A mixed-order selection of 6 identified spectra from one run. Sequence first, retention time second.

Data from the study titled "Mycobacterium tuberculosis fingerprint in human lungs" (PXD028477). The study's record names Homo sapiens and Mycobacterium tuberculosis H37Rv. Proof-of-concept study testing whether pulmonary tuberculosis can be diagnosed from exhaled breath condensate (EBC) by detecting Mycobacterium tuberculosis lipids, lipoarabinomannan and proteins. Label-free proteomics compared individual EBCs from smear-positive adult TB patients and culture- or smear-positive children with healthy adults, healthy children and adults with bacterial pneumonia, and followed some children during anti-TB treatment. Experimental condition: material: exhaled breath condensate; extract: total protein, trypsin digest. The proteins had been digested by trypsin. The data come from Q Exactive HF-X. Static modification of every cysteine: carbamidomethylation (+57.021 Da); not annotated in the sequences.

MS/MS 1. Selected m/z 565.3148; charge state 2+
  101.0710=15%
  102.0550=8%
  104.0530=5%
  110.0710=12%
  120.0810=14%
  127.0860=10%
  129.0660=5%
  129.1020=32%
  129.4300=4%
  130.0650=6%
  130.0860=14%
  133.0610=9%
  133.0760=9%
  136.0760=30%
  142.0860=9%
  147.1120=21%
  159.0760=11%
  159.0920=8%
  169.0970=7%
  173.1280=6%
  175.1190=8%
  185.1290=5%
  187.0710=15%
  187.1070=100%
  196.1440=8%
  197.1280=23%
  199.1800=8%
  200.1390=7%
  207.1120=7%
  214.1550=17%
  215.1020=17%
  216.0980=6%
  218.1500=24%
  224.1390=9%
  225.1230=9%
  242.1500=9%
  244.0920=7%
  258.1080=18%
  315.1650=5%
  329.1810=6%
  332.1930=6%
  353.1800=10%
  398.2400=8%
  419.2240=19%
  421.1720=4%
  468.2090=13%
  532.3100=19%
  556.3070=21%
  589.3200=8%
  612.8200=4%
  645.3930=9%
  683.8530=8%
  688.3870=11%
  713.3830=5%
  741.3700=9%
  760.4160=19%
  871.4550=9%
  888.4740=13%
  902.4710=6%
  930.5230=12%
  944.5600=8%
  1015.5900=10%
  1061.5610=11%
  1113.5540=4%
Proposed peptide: QLQDLLSNAK, confident, 99%
Peak identities: a_1 at 101.07, y_1-H2O at 129.10, y_1-NH3 at 130.09, y_1 at 147.11, y_2-H2O at 200.14, a_2 at 214.16, y_2 at 218.15, b_2-H2O at 224.14, b_2-NH3 at 225.12, b_2 at 242.15, y_3-NH3 at 315.17, y_3 at 332.19, b_3-NH3 at 353.18, y_4 at 419.22, b_4-NH3 at 468.21, y_5 at 532.31, p-H2O^2+ at 556.31, y_6 at 645.39, y_7 at 760.42, y_8-NH3 at 871.46, y_8 at 888.47
Apparently also in the isolation window: DVDAAYMNKVELEAK, charge 3, m/z 565.95; its peaks: b_2 at 215.10, y_5 at 589.32, y_6 at 688.39, y_8 at 930.52, y_9 at 1061.56
Recorded at 38.4 min

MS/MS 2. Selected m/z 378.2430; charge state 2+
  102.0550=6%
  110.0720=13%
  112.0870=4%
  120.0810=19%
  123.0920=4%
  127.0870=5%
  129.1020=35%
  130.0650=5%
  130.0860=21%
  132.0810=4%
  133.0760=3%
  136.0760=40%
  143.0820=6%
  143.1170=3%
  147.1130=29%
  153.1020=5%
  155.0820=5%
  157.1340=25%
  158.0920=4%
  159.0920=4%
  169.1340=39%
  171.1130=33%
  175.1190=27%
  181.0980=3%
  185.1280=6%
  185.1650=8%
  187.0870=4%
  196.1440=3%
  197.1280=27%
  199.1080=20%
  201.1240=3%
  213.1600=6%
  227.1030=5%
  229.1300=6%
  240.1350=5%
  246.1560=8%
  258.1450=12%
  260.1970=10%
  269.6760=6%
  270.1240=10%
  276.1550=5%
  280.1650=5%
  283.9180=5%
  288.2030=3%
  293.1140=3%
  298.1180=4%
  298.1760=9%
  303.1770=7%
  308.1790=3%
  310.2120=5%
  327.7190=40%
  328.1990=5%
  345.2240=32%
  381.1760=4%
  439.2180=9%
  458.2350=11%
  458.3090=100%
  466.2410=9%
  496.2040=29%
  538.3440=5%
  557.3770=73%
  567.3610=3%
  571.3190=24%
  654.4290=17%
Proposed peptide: TPVIVAR, confident, 99%
Peak identities: immonium R-NH3 at 112.09, y_1-NH3 at 158.09, int. PV-CO at 169.13, a_2 at 171.11, y_1 at 175.12, b_2-H2O at 181.10, int. VI-CO at 185.17, int. PV at 197.13, b_2 at 199.11, int. VI at 213.16, y_2-NH3 at 229.13, y_2 at 246.16, b_3-H2O at 280.17, b_3 at 298.18, int. PVI at 310.21, y_6^2+ at 327.72, y_3-NH3 at 328.20, y_3 at 345.22, y_4 at 458.31, y_5 at 557.38, y_6 at 654.43
Recorded at 20.8 min

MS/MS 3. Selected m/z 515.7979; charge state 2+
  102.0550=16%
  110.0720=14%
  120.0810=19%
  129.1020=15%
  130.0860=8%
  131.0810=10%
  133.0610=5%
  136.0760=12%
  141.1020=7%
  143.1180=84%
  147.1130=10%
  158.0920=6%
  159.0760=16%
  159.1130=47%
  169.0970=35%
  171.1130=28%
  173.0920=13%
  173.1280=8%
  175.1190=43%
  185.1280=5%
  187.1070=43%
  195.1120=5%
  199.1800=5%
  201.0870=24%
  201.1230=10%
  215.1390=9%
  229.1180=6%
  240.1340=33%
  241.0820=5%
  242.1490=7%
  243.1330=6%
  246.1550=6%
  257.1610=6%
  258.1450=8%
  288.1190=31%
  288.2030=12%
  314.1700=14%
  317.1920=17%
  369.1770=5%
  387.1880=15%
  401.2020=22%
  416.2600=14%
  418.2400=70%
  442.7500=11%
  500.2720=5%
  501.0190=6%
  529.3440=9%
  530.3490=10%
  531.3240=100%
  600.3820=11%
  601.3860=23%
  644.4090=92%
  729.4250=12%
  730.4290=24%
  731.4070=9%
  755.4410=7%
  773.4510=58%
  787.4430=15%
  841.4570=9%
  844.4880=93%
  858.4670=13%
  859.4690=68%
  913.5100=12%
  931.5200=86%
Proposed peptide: VSAELITAAR, confident, 99%
Peak identities: immonium E at 102.06, int. SA-CO at 131.08, y_1-NH3 at 158.09, int. SA at 159.08, a_2 at 159.11, b_2-H2O at 169.10, int. TA at 173.09, y_1 at 175.12, b_2 at 187.11, int. AE at 201.09, int. IT at 215.14, b_3-H2O at 240.13, int. EL at 243.13, y_2 at 246.16, y_5-H2O^2+ at 257.16, b_3 at 258.15, int. SAE at 288.12, int. AEL at 314.17, y_3 at 317.19, b_4-H2O at 369.18, b_4 at 387.19, int. SAEL at 401.20, y_4 at 418.24, b_5 at 500.27, y_5 at 531.32, y_6 at 644.41, y_7-H2O at 755.44, y_7 at 773.45, y_8 at 844.49, y_9-H2O at 913.51, y_9 at 931.52
Recorded at 31.6 min

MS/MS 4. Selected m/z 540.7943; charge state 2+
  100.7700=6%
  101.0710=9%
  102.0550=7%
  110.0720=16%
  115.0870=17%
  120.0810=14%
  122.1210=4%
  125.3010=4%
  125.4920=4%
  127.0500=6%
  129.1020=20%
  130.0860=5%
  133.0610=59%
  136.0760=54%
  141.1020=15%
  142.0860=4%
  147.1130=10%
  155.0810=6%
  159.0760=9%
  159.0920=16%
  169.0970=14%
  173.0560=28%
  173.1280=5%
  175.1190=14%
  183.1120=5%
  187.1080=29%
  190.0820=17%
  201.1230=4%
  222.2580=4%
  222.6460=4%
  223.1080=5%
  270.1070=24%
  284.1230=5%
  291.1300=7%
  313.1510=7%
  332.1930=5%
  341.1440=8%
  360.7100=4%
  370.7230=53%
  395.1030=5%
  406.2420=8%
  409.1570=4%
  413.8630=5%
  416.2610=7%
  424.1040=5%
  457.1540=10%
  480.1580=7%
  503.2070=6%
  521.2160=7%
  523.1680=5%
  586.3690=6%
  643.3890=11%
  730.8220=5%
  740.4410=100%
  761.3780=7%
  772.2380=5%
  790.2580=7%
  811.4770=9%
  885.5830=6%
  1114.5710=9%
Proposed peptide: GDPAPGGIGAIR, confident, 99%
Peak identities: b_2 at 173.06, y_1 at 175.12, b_3 at 270.11, int. DPA at 284.12, a_4 at 313.15, b_4 at 341.14, y_8^2+ at 370.72, y_9^2+ at 406.24, y_4 at 416.26, y_6 at 586.37, y_7 at 643.39, y_8 at 740.44, y_9 at 811.48
Recorded at 29.3 min

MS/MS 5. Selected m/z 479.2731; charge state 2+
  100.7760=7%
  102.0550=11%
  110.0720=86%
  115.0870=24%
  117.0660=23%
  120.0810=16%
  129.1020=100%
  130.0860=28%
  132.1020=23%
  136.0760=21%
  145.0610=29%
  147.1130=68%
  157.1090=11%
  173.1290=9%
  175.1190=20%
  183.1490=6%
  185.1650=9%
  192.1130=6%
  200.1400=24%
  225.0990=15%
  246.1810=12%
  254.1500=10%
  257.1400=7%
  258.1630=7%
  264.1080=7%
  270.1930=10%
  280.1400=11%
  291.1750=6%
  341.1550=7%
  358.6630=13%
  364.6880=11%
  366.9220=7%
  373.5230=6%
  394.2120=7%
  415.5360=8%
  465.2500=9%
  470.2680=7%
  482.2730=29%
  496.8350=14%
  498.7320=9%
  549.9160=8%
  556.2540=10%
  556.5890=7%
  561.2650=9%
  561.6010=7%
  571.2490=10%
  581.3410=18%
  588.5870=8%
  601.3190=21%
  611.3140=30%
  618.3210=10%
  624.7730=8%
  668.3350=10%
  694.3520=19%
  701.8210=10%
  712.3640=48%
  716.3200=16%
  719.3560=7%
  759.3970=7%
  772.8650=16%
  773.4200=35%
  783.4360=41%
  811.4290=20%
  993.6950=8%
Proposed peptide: RLPDETVK, confident, 99%
Peak identities: immonium E at 102.06, y_1-H2O at 129.10, y_1-NH3 at 130.09, y_1 at 147.11, y_2 at 246.18, b_2 at 270.19, b_4-NH3 at 465.25, p-H2O^2+ at 470.27, b_4 at 482.27, b_5 at 611.31, b_6-H2O at 694.35, b_6 at 712.36, a_7 at 783.44, b_7 at 811.43
Recorded at 15.7 min

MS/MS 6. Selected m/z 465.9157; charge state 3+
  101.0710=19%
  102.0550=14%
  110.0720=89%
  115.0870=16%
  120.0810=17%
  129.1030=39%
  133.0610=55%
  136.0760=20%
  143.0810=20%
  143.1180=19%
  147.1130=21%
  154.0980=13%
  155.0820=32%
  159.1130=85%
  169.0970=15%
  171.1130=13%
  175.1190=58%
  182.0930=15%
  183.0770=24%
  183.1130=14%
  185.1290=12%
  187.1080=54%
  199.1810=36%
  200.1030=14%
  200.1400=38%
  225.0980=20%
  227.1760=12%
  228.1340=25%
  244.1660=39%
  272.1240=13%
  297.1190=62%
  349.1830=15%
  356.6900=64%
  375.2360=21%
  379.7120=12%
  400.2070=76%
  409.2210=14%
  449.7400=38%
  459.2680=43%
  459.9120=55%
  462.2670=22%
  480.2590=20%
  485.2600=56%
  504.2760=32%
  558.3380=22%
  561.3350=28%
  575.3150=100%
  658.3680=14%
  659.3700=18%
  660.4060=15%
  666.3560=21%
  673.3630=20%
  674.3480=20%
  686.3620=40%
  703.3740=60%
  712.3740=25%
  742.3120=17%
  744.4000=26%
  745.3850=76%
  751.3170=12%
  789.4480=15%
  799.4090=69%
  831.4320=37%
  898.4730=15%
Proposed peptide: QANLAVSHAESIR, confident, 99%
Peak identities: a_1 at 101.07, immonium E at 102.06, immonium H at 110.07, int. AV-CO at 143.12, int. AV at 171.11, y_1 at 175.12, b_2-H2O at 182.09, b_2-NH3 at 183.08, int. LA at 185.13, b_2 at 200.10, int. NL-CO at 200.14, int. SH at 225.10, int. NL at 228.13, b_3-NH3 at 297.12, y_6^2+ at 356.69, y_3 at 375.24, y_7^2+ at 400.21, b_4-H2O at 409.22, y_8^2+ at 449.74, p-H2O^3+ at 459.91, b_5-H2O at 480.26, y_9^2+ at 485.26, y_4 at 504.28, y_5 at 575.32, b_7-H2O at 666.36, y_6 at 712.37, y_7 at 799.41, y_8 at 898.47
Apparently also in the isolation window: VSADVGGGLR, charge 2, m/z 465.75; its peaks: b_2 at 187.11, y_5 at 459.27, y_6 at 558.34, y_7 at 673.36, y_8 at 744.40, y_9 at 831.43
Recorded at 20.7 min